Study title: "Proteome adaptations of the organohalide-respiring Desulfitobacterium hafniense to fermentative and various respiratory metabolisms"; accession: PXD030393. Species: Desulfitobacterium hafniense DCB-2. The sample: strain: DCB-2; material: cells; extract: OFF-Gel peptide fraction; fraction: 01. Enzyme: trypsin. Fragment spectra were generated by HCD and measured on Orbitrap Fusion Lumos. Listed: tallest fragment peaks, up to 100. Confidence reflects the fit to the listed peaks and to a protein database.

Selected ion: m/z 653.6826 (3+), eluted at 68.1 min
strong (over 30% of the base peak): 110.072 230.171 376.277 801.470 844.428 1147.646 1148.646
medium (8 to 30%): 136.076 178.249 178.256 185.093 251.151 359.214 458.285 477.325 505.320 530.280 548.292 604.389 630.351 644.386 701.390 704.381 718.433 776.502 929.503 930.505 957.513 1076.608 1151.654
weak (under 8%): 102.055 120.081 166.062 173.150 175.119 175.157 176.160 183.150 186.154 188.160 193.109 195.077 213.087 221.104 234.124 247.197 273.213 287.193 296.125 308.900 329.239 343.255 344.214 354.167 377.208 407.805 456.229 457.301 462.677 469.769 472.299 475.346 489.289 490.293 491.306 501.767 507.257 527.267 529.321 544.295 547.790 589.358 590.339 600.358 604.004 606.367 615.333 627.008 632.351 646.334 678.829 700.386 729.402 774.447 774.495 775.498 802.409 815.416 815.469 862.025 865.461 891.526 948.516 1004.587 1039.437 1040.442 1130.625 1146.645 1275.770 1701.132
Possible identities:
1. [+229.1629]-EIGAEDIHM[+15.9949]NVEK[+229.1629] (99%)
Elemental formula: C78[13C]8H141N19[15N]2O28S; Theoretical neutral mass: 1958.0185 Da; Bond coverage: 12 of 12; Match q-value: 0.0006; From protein: Argininosuccinate lyase (argH, B8FWX3); Protein positions: 77-89; Precursor neutral mass: 1958.026 Da
Annotated peaks:
m/z 376.28: y1+
m/z 505.32: y2+
m/z 604.39: y3+
m/z 718.43: y4+
m/z 865.46: y5+
m/z 501.77: y6++
m/z 359.21: b1+
m/z 472.30: b2+
m/z 529.32: b3+
m/z 600.36: b4+
m/z 729.40: b5+
m/z 844.43: b6+
m/z 957.51: b7+
m/z 547.79: b8++
m/z 801.47: y5-CH4SO+
m/z 469.77: y6-CH4SO++
m/z 632.35: precursor-CH4SO+++
m/z 102.06: imm E
m/z 110.07: imm H
m/z 230.17: cleaved tag